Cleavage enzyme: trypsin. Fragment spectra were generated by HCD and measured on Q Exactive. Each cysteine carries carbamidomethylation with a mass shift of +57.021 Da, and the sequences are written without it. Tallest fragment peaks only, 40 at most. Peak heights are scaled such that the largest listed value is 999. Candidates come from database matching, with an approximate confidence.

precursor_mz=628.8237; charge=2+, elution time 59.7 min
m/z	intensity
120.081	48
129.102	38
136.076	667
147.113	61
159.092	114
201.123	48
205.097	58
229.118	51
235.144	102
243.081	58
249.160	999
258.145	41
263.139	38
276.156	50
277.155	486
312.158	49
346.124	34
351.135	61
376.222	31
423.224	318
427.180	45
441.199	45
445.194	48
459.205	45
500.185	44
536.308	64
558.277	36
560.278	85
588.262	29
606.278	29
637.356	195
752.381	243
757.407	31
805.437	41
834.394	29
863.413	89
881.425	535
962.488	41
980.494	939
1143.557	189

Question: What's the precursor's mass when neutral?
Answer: Neutral mass = 2 × (m/z − 1.00728) = 1255.633 Da.

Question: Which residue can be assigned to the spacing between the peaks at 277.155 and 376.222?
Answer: Between the peaks lies a gap of 99.067, matching valine (V), for which the residue mass is 99.068.

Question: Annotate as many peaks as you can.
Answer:
y1 +K 147.113
y2 +E 276.156
y3 +F 423.224
y4 +I 536.308
y5 +T 637.356
y6 +D 752.381
y7 +E 881.425
y8 +V 980.494
y9 +Y 1143.557
b2 +LY 277.155
b3 +V 376.222
y1-H2O 129.102
y2-H2O 258.145
y7-H2O 863.413
y8-H2O 962.488
a2 249.160
int. VE-CO 201.123
int. VE 229.118
int. YV-CO 235.144
int. YV 263.139
int. EDT 346.124
int. VEDT 445.194
immonium F 120.081
immonium Y 136.076

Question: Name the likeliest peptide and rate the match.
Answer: LYVEDTIFEK
P(correct): 99%